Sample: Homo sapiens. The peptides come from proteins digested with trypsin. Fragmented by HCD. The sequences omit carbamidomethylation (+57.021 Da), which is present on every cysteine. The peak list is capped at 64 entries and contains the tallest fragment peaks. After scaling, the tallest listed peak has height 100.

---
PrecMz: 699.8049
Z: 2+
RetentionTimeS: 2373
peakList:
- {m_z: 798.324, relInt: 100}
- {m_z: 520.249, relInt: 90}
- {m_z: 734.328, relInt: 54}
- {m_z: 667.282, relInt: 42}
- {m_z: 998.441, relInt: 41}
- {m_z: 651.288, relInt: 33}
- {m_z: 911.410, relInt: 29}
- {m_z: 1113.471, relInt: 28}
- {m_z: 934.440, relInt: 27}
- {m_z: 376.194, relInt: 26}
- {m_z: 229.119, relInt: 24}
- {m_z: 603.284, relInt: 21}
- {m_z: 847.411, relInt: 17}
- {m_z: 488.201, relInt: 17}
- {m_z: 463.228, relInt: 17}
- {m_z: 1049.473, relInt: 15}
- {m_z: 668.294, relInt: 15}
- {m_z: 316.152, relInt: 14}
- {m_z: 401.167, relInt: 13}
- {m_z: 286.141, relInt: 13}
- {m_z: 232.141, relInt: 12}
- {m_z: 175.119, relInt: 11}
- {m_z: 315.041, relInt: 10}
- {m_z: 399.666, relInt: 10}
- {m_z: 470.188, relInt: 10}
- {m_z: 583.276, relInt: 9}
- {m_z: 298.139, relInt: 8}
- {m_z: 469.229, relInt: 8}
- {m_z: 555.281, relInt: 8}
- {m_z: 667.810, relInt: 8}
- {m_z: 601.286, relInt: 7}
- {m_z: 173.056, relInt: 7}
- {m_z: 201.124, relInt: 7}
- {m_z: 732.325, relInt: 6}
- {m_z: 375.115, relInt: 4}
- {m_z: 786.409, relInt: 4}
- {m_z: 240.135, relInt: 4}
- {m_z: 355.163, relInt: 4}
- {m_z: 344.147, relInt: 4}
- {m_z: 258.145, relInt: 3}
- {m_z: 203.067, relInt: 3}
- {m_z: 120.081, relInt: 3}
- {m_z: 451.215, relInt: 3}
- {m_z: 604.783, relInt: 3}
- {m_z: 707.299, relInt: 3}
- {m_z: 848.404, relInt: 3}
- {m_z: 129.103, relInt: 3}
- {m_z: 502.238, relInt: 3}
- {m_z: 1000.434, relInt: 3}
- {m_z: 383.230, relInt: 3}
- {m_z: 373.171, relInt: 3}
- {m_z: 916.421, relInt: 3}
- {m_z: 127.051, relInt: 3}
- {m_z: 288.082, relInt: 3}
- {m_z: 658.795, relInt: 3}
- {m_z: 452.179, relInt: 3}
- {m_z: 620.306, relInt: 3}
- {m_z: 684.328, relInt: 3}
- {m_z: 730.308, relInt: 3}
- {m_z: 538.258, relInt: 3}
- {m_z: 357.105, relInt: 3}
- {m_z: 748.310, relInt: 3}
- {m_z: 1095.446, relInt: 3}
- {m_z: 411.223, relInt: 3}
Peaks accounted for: 175.12 = y1; 232.14 = y2; 376.19 = y4; 463.23 = y5; 520.25 = y6; 667.28 = y7; 798.32 = y8; 399.67 = y8^2; 911.41 = y9; 998.44 = y10; 1113.47 = y11; 173.06 = b2; 286.14 = b3; 401.17 = b4; 488.20 = b5; 601.29 = b6; 732.33 = b7; 502.24 = y6-18; 603.28 = y7-64; 734.33 = y8-64; 847.41 = y9-64; 934.44 = y10-64; 1049.47 = y11-64; 470.19 = b5-18; 583.28 = b6-18; 258.15 = a3; 373.17 = a4; 667.81 = precursor-64^2; 201.12 = int(SL); 203.07 = int(DS); 229.12 = int(DL); 298.14 = int(LDS-18); 316.15 = int(LDS); 344.15 = int(DLD)
Possible peptides:
* GDLDSLMM(ox)GSGSGR [70%]
* GDLDSLM(ox)MGSGSGR [30%]
These differ only in where the modification sits.
From protein: TLD domain-containing protein 2 (TLDC2, A0PJX2)
Residues: 160-173
Protein's organism: Homo sapiens